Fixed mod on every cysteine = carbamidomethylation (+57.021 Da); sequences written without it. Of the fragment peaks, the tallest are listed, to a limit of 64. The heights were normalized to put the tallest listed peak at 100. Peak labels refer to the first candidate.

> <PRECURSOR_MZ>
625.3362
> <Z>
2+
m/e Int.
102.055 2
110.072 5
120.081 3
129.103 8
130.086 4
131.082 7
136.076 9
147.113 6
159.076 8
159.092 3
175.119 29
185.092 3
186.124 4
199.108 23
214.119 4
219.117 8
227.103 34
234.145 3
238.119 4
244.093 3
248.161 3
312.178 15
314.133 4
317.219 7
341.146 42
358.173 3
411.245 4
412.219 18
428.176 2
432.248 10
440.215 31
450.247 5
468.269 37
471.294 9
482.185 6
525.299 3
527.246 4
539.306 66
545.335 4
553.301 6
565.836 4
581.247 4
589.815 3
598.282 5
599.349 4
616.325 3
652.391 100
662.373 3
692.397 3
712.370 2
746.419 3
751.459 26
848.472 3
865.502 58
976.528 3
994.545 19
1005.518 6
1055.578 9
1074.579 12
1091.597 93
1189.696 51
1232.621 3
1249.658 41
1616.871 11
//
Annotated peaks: 102.06 -> imm. E, 110.07 -> imm. H, 131.08 -> a2, 159.08 -> b2, 175.12 -> y1, 185.09 -> int. SP, 186.12 -> int. NV-CO, 199.11 -> int. PE-CO, 214.12 -> int. NV, 227.10 -> int. PE, 238.12 -> b3-H2O, 244.09 -> int. EN, 312.18 -> y2, 314.13 -> int. SPE, 341.15 -> int. PEN, 411.25 -> y3, 428.18 -> int. SPEN, 440.22 -> int. PENV, 468.27 -> y4, 482.19 -> b5-NH3, 539.31 -> y5, 553.30 -> int. PENVI, 589.82 -> y11^2, 598.28 -> b6, 652.39 -> y6, 751.46 -> y7, 848.47 -> y8-NH3, 865.50 -> y8, 976.53 -> y9-H2O, 994.55 -> y9, 1074.58 -> y10-NH3, 1091.60 -> y10, 1249.66 -> precursor
Matches: {"ASPENVIAGVHR": "very strong, 99%"}
Mods: none
Formula: C53H88N18O17
Explained intensity: 77%
Species: Sordaria macrospora
Order taken from the database: none

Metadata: Sampled organism(s): Sordaria macrospora. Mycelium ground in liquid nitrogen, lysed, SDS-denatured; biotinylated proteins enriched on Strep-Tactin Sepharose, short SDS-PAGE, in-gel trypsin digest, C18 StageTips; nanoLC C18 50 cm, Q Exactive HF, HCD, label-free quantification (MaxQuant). Experimental condition: material: mycelium; medium: Sordaria Westergaard's medium with 50 nM biotin and 40 mg/L arginine; time: 4 days growth; treatment: biotin boost 10 µM, 30 min; extract: biotin affinity purification (Strep-Tactin). Proteolysis was carried out with trypsin. Analysis was carried out on Q Exactive HF. Note that fragments of known charge are reported as if singly charged.